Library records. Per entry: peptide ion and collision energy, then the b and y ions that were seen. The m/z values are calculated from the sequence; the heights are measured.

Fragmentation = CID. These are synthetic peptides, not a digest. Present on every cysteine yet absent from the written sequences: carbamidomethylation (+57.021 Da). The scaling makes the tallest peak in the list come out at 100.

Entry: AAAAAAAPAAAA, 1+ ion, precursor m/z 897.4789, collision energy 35
285.156 1.0 (b4+)
356.193 5.0 (b5+)
400.219 26.0 (y5+)
427.230 12.0 (b6+)
471.256 8.0 (y6+)
498.267 34.0 (b7+)
542.293 2.0 (y7+)
595.320 11.0 (b8+)
613.330 2.0 (y8+)
666.357 24.0 (b9+)
684.367 2.0 (y9+)
737.394 75.0 (b10+)
755.405 2.0 (y10+)
808.431 100.0 (b11+)

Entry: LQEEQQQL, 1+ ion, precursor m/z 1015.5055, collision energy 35
371.193 8.0 (b3+)
388.219 4.0 (y3+)
500.235 8.0 (b4+)
516.278 8.0 (y4+)
628.294 30.0 (b5+)
645.320 9.0 (y5+)
756.352 63.0 (b6+)
774.363 15.0 (y6+)
884.411 100.0 (b7+)
902.421 3.0 (y7+)

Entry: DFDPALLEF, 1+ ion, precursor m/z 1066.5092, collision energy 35
521.297 1.0 (y4+)
546.219 2.0 (b5+)
659.304 23.0 (b6+)
689.387 17.0 (y6+)
772.388 71.0 (b7+)
804.414 4.0 (y7+)
901.430 100.0 (b8+)

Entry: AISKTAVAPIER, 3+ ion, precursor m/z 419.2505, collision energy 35
175.119 8.0 (y1+)
185.128 8.0 (b2+)
257.653 100.0 (y4++)
272.160 6.0 (b3+)
286.674 1.0 (b6++)
293.171 31.0 (y5++)
304.162 5.0 (y2+)
336.208 9.0 (b7++)
342.706 5.0 (y6++)
371.727 51.0 (b8++)
378.224 3.0 (y7++)
400.255 16.0 (b4+)
428.748 2.0 (y8++)
476.795 2.0 (b10++)
492.795 3.0 (y9++)
501.303 2.0 (b5+)
514.298 72.0 (y4+)
536.311 49.0 (y10++)
572.340 6.0 (b6+)
585.336 9.0 (y5+)
592.854 2.0 (y11++)
671.409 16.0 (b7+)
742.446 27.0 (b8+)

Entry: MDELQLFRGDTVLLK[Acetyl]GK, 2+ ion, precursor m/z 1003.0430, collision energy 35
374.240 20.0 (y3+)
376.117 1.0 (b3+)
458.279 2.0 (y8++)
487.324 18.0 (y4+)
489.201 4.0 (b4+)
517.260 2.0 (b8++)
545.771 4.0 (b9++)
600.408 16.0 (y5+)
603.285 1.0 (b10++)
617.260 3.0 (b5+)
638.375 3.0 (y11++)
653.808 1.0 (b11++)
694.917 6.0 (y12++)
699.476 8.0 (y6+)
703.343 3.0 (b12++)
730.344 4.0 (b6+)
758.946 5.0 (y13++)
759.885 2.0 (b13++)
800.524 32.0 (y7+)
815.488 30.0 (y14++)
816.427 4.0 (b14++)
877.412 4.0 (b7+)
880.009 100.0 (y15++)
901.479 2.0 (b15++)
915.551 5.0 (y8+)
929.990 18.0 (b16++)
937.523 7.0 (y16++)
972.572 28.0 (y9+)
1033.514 9.0 (b8+)
1090.535 4.0 (b9+)
1128.674 7.0 (y10+)
1205.562 38.0 (b10+)
1275.742 8.0 (y11+)
1306.610 5.0 (b11+)
1388.826 10.0 (y12+)
1405.678 25.0 (b12+)
1516.885 4.0 (y13+)
1518.762 32.0 (b13+)
1631.846 42.0 (b14+)
1801.952 24.0 (b15+)
1858.973 7.0 (b16+)

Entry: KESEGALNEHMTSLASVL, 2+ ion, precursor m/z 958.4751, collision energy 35
474.219 1.0 (b4+)
479.755 2.0 (y9++)
602.278 2.0 (b6+)
613.777 1.0 (b11++)
664.301 1.0 (b12++)
690.403 2.0 (y7+)
707.817 2.0 (b13++)
715.362 4.0 (b7+)
764.359 11.0 (b14++)
786.390 2.0 (y15++)
799.878 43.0 (b15++)
821.444 2.0 (y8+)
829.405 4.0 (b8+)
843.394 32.0 (b16++)
892.928 100.0 (b17++)
894.428 6.0 (y17++)
1087.545 1.0 (y10+)
1095.506 4.0 (b10+)
1201.588 2.0 (y11+)
1226.547 7.0 (b11+)
1314.672 2.0 (y12+)
1327.595 4.0 (b12+)
1414.627 3.0 (b13+)
1442.731 2.0 (y14+)
1527.711 3.0 (b14+)
1658.805 2.0 (y16+)

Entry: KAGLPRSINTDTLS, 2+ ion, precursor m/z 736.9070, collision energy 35
370.245 4.0 (b4+)
519.806 3.0 (b10++)
577.320 34.0 (b11++)
623.399 3.0 (b6+)
627.844 31.0 (b12++)
672.859 4.0 (y13++)
684.386 100.0 (b13++)
710.431 2.0 (b7+)
823.515 4.0 (b8+)
937.558 5.0 (b9+)
1038.605 2.0 (b10+)
1103.569 20.0 (y10+)
1153.632 5.0 (b11+)
1254.680 1.0 (b12+)
1273.675 6.0 (y12+)
1344.712 7.0 (y13+)

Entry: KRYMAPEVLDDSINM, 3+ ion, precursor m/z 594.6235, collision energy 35
264.101 12.0 (y2+)
488.258 3.0 (b8++)
544.800 9.0 (b9++)
579.244 2.0 (y5+)
659.827 3.0 (b11++)
694.271 13.0 (y6+)
703.343 17.0 (b12++)
759.885 100.0 (b13++)
807.355 2.0 (y7+)
816.906 87.0 (b14++)